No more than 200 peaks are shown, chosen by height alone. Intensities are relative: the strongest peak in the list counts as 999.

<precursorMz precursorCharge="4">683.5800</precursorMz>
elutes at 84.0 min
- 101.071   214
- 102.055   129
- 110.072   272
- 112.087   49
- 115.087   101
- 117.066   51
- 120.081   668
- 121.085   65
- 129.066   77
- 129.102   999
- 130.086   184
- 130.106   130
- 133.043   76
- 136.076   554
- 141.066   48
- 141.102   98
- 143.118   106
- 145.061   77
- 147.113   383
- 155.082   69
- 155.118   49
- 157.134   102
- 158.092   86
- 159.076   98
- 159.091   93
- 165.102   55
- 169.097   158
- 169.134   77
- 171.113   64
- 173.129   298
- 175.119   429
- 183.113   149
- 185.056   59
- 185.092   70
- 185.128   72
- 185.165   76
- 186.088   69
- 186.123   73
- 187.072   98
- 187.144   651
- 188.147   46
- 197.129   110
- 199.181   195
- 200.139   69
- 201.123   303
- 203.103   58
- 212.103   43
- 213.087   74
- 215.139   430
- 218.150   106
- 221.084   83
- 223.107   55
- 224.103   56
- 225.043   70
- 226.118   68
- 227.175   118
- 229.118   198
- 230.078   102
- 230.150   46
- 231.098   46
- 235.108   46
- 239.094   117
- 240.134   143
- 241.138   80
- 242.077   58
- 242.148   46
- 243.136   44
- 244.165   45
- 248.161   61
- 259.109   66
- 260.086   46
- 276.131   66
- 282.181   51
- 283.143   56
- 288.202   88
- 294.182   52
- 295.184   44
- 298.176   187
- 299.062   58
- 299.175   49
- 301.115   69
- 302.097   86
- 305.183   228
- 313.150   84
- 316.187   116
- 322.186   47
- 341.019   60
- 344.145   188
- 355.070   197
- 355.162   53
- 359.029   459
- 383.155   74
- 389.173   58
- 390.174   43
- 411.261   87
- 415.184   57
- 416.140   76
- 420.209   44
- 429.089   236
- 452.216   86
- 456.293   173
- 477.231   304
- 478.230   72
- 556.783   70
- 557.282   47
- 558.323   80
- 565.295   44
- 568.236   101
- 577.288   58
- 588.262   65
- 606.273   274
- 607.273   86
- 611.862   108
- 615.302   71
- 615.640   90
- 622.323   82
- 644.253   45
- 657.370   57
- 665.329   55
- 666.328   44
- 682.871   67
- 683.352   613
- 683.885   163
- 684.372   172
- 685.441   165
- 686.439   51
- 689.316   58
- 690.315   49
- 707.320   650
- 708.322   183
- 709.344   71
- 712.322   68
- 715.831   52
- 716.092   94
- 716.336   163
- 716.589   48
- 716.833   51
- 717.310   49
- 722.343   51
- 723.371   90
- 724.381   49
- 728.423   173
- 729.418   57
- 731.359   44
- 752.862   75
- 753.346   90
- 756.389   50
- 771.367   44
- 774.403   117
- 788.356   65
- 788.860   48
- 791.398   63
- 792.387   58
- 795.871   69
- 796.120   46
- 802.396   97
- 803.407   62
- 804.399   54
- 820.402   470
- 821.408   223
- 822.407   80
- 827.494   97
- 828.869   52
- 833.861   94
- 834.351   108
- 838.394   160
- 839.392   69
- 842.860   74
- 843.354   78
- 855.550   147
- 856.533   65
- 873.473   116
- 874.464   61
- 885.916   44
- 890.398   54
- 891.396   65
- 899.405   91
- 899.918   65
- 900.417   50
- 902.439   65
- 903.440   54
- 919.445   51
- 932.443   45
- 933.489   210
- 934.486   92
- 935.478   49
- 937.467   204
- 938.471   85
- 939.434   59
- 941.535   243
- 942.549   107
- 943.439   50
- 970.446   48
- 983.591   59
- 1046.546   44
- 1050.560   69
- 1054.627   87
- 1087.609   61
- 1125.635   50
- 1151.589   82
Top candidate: LDDANDAGGKHSLEC(+57.02)TLILTEGDSAK isolated at M+1
P(correct): 90%
Chemical formula: C112H184N32O45S
Explained intensity: 32%
Cleavages seen: 15 of 25
Source protein: DNA topoisomerase 2-beta (TOP2B, Q02880)
Taxon: Homo sapiens
Neutral mass: 2730.291 Da (M+1 peak)
Explained peaks: 102.055 [Imm-E] | 110.072 [Imm-H] | 129.102 [y1-H2O] | 130.086 [y1-NH3] | 130.106 [y1-H2O+i] | 133.043 [Imm-C(cam)] | 147.113 [y1] | 186.088 [internal-AGG] | 200.139 [y2-H2O] | 201.123 [a2] | 218.150 [y2] | 229.118 [b2] | 242.077 [internal-GDS-H2O] | 260.086 [internal-GDS] | 301.115 [internal-DAN] | 302.097 [internal-DDA] | 305.183 [y3] | 344.145 [b3] | 415.184 [b4] | 416.140 [internal-DDAN] | 420.209 [y4] | 477.231 [y5] | 478.230 [y5+i] | 588.262 [y6-H2O] | 606.273 [y6] | 607.273 [y6+i] | 644.253 [b6] | 689.316 [y7-H2O] | 690.315 [y7-H2O+i] | 707.320 [y7] | 708.322 [y7+i] | 712.322 [b14^2] | 802.396 [y8-H2O] | 820.402 [y8] | 821.408 [y8+i] | 822.407 [y8+2i] | 833.861 [b16-H2O^2] | 834.351 [b16-NH3^2] | 838.394 [b24^3] | 842.860 [b16^2] | 890.398 [b17-H2O^2] | 899.405 [b17^2] | 933.489 [y9] | 934.486 [y9+i]

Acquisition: Sample: Homo sapiens. Sample conditions: material: peripheral blood mononuclear cells; treatment: untreated control; extract: nuclear proteins; method: Q Exactive LC-MS/MS. The proteins had been digested by trypsin. MS/MS fragmentation: HCD.